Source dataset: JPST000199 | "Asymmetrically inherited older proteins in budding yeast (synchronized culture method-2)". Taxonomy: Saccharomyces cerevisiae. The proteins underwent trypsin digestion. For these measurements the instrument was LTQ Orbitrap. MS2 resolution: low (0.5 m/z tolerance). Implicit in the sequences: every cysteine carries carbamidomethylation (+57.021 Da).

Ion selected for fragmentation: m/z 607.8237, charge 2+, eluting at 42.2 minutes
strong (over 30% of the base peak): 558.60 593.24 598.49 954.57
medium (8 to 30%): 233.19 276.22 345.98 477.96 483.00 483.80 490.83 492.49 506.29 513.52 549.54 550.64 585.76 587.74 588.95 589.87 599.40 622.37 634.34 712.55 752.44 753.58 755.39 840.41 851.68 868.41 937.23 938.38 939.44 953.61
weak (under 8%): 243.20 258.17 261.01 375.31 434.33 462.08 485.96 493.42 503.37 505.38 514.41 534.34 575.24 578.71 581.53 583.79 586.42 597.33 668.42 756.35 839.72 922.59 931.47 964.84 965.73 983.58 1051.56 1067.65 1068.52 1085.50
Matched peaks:
712.55: y6+
840.41: y7+ +Q
954.57: y8+ +N
477.96: y8++
1067.65: y9+ +I
534.34: y9++
375.31: b3+ +FIN
503.37: b4+ +Q
243.20: b2-H2O+
233.19: a2+
1068.52: y9+ 13C
Call: FINQLSTEEK[Label:13C(6)], 99%
Modified residues: a heavy SILAC label on K10; Chemical formula: C47[13C]6H85N13O19; Mass error: +3.5 ppm; Matched intensity: 22%; Backbone bonds with an ion: 4 of 9; From protein: Protein TMA108 (TMA108, P40462); Protein positions: 515-524; Precursor neutral mass: 1213.633 Da; Order taken from the database: L5-K10